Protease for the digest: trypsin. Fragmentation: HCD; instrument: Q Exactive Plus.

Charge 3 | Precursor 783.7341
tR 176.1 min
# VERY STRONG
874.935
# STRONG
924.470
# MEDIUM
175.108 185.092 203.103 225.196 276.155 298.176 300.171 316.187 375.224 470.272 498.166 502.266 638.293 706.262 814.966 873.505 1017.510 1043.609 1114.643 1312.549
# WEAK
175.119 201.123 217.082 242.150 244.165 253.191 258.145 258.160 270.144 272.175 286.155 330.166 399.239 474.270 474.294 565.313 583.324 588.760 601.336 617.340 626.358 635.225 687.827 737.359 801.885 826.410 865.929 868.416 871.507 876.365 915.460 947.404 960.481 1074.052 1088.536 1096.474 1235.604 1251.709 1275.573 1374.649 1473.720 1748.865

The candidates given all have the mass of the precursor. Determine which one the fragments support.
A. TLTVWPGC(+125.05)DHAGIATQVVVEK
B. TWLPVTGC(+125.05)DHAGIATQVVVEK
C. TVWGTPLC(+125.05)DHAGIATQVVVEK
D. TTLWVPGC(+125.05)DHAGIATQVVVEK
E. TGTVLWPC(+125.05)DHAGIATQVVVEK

The answer is D.

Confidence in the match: 0.99
Peaks accounted for: a2 at 175.108 | b2-H2O at 185.092 | b2 at 203.103 | internal AGI at 242.150 | y2-H2O at 258.145 | internal WV-CO at 258.160 | internal LW-CO at 272.175 | y2 at 276.155 | internal WV at 286.155 | b3-H2O at 298.176 | internal LW at 300.171 | b3 at 316.187 | y3 at 375.224 | internal LWV at 399.239 | a4 at 474.270 | y4 at 474.294 | internal PGC(+125.05)D at 498.166 | b4 at 502.266 | b5-H2O at 583.324 | b5 at 601.336 | y12^2 at 626.358 | internal PGC(+125.05)DH at 635.225 | internal PGC(+125.05)DHA at 706.262 | y15^2 at 826.410 | y16-H2O^2 at 865.929 | y8 at 873.505 | y16^2 at 874.935 | y17-H2O^2 at 915.460 | y17^2 at 924.470 | y18^2 at 1017.510 | y10 at 1043.609 | y19^2 at 1074.052 | y11 at 1114.643 | y12 at 1251.709 | y16 at 1748.865